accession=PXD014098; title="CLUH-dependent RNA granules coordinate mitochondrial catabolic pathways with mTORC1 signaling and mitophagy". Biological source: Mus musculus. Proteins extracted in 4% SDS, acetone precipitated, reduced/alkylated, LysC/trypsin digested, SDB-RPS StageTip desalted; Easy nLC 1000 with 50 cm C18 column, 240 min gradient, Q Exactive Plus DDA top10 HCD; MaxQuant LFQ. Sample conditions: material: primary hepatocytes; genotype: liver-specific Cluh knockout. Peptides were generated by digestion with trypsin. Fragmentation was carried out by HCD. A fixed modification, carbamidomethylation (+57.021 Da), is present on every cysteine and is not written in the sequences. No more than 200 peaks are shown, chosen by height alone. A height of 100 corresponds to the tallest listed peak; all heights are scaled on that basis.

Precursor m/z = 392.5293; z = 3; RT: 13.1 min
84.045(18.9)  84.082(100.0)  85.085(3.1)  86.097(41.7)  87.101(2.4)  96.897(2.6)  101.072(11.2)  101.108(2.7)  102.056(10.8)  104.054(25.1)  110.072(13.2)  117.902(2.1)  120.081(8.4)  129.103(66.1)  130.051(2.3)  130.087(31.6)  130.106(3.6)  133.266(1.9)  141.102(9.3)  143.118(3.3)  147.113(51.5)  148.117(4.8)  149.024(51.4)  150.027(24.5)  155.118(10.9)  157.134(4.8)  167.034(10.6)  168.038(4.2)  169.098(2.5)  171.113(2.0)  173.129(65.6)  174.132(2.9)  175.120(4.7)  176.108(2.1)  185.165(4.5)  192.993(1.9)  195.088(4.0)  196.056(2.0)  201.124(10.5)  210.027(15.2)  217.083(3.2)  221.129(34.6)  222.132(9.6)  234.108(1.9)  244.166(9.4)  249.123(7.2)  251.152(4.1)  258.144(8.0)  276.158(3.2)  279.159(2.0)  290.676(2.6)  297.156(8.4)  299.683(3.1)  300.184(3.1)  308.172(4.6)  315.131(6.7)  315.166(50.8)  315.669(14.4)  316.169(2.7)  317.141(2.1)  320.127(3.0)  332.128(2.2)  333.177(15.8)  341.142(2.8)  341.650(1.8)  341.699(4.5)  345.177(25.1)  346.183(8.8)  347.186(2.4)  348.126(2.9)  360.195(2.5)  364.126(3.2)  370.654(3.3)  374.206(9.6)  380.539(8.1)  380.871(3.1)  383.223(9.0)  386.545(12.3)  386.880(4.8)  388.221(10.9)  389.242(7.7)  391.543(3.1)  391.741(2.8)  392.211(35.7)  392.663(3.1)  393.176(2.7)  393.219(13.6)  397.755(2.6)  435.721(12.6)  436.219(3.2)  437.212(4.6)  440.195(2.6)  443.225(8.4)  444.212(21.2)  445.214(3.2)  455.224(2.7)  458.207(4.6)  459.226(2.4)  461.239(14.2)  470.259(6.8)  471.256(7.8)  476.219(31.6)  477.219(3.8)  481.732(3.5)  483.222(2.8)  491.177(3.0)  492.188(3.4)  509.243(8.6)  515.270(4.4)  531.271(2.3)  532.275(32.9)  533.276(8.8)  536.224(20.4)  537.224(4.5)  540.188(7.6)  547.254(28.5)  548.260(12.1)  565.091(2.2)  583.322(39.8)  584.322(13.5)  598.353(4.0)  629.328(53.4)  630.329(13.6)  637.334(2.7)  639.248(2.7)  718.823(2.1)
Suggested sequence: KSEMAPAQGQ[+0.9840]K
Match confidence: 99%
Runners-up: nothing close
Modifications: deamidation on Q10; Calculated monoisotopic mass: 1174.5652 Da; Mass error: +0.7 ppm; Share of listed intensity explained: 50%; Bond coverage: 8 of 10; Protein: Ribosome-binding protein 1 (Rrbp1, Q99PL5); Residues: 802-812; Protein's organism: Mus musculus; Order taken from the database: K1-E3
Fragment annotation: y1 147.113, y2 276.158, y3 333.177, y4 461.239, y5 532.275, y6 629.328, y6++ 315.166, b3 345.177, b4 476.219, b5 547.254, y1-H2O 129.103, y1-NH3 130.087, y2-H2O 258.144, y4-H2O 443.225, y4-NH3 444.212, b4-H2O 458.207, a1 101.108, int PAQ 297.156, int QGQ[+0.9840] 315.131, int EMA 332.128, int SEM 348.126, int PAQGQ[+0.9840] 483.222, imm(E-H2O) 84.045, imm(K-NH3) 84.082, imm(Q) 101.072, imm(E) 102.056, imm(M) 104.054, imm(K-NH3) M+1 85.085, y1-H2O M+1 130.106, y1 M+1 148.117, y6++ M+1 315.669, y6++ M+2 316.169, b3 M+1 346.183, b3 M+2 347.186, y4-NH3 M+1 445.214, b4 M+1 477.219, y5 M+1 533.276, b5 M+1 548.260, y6 M+1 630.329